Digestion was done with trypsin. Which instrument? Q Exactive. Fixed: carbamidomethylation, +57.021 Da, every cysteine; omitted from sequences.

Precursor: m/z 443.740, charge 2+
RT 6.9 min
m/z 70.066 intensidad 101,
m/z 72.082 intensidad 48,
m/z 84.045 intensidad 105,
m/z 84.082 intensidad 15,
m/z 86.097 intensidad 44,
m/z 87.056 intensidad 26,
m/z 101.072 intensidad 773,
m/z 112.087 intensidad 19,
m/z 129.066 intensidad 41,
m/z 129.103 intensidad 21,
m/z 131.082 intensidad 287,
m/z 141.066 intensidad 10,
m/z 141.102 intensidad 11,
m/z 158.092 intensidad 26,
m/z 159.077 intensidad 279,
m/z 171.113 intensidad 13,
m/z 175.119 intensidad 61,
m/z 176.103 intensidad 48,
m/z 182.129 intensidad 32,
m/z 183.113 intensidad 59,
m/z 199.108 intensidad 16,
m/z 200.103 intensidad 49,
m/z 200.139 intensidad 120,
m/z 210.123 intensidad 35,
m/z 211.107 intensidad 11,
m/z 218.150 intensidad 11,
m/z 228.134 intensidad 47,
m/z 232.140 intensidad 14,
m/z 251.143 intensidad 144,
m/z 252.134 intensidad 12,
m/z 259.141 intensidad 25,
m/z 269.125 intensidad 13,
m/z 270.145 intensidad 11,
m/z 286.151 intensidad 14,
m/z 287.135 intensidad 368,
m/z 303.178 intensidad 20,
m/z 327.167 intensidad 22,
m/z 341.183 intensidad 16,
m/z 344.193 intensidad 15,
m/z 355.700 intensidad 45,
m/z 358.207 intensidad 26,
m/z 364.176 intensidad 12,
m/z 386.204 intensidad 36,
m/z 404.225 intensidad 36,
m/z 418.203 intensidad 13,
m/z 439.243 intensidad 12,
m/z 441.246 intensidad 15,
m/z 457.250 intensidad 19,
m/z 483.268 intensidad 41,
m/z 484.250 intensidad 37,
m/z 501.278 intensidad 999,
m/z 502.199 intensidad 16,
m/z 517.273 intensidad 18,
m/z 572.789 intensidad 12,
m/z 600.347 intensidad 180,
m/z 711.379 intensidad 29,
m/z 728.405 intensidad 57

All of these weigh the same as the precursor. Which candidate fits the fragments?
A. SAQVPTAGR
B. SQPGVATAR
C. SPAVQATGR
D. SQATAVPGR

Choice A (SAQVPTAGR). For the b and y ions, the match counts are 11 for A, 1 for B, 3 for C and 4 for D.

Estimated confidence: 0.99
Explained peaks: y1 (175.12), y2 (232.14), y3 (303.18), y4 (404.23), y5 (501.28), y5++ (251.14), y6 (600.35), y7 (728.41), b2 (159.08), b3 (287.14), b4 (386.20), y1-NH3 (158.09), y3-NH3 (286.15), y5-H2O (483.27), y5-NH3 (484.25), y7-NH3 (711.38), y7-H2O++ (355.70), b2-H2O (141.07), b3-H2O (269.13), a2 (131.08), a3 (259.14), a4 (358.21), AG internal (129.07), PT-CO internal (171.11), PT internal (199.11), AQ internal (200.10), QV-CO internal (200.14), QV internal (228.13), PTA-H2O internal (252.13), PTA internal (270.15), PTAG internal (327.17), imm. P (70.07), imm. V (72.08), imm. Q-NH3 (84.05), imm. Q (101.07), imm. R-NH3 (112.09)